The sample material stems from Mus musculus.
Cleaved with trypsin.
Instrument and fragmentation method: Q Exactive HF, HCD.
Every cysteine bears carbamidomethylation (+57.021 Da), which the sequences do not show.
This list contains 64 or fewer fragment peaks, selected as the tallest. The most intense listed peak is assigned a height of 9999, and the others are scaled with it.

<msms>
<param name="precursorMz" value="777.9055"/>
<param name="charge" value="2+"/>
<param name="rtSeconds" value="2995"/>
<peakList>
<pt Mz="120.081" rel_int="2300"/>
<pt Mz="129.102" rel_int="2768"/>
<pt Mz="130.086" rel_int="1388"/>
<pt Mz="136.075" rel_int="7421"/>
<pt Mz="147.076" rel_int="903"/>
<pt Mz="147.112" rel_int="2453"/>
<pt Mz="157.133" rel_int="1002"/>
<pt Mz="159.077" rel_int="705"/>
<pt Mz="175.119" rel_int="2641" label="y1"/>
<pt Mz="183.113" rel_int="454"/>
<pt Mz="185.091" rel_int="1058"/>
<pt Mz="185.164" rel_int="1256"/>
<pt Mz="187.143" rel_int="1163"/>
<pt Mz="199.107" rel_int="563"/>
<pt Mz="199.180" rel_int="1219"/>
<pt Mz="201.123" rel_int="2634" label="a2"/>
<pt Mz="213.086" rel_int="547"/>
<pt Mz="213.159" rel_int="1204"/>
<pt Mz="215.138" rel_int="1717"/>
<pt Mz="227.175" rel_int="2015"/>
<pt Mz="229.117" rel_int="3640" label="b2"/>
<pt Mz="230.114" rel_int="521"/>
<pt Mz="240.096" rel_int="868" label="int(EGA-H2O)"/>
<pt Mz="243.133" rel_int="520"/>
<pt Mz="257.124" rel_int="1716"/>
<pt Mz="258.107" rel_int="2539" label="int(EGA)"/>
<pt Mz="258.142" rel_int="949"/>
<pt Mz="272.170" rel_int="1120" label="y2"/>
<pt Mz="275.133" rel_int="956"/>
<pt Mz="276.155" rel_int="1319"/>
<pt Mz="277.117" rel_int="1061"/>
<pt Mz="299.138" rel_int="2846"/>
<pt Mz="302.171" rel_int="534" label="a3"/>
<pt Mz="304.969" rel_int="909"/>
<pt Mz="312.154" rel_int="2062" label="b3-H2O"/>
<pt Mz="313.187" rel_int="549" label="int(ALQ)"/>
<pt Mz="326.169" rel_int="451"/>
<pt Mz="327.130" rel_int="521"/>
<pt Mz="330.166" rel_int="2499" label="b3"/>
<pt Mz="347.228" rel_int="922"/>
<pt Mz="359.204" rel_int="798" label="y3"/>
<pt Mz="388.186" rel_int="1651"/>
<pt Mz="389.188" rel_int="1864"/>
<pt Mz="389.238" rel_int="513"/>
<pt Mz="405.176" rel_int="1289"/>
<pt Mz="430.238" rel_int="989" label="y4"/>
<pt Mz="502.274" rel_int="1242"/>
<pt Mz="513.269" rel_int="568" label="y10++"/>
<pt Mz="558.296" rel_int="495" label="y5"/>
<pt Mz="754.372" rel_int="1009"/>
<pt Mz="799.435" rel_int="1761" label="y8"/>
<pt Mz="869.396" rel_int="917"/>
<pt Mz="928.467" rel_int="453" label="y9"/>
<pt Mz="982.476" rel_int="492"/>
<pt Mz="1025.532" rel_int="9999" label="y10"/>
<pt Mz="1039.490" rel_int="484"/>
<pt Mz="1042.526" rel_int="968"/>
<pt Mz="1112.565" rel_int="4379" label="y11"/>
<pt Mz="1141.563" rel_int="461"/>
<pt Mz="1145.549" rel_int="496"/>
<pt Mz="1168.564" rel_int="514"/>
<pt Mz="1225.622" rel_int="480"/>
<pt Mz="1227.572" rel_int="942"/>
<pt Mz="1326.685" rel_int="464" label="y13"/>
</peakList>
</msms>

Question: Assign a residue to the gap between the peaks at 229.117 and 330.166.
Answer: The gap comes to 101.049. The residue that fits is threonine (T), residue mass 101.048.

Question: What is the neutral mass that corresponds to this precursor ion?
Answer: 1553.796 Da, i.e. (m/z − 1.00728) × 2.

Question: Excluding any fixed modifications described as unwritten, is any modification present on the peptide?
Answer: No reportable modification.

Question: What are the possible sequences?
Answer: VETLSPEGALQASPR
Estimated probability: 0.99
Other possibilities: none close

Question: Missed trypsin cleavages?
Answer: Zero missed sites.

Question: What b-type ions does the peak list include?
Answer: b2 and b3.

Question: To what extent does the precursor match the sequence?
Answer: Calculated m/z: 777.9097; error: -5.5 ppm.

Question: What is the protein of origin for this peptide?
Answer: Forkhead box protein C2 (Foxc2, Q61850), residues 227 to 241.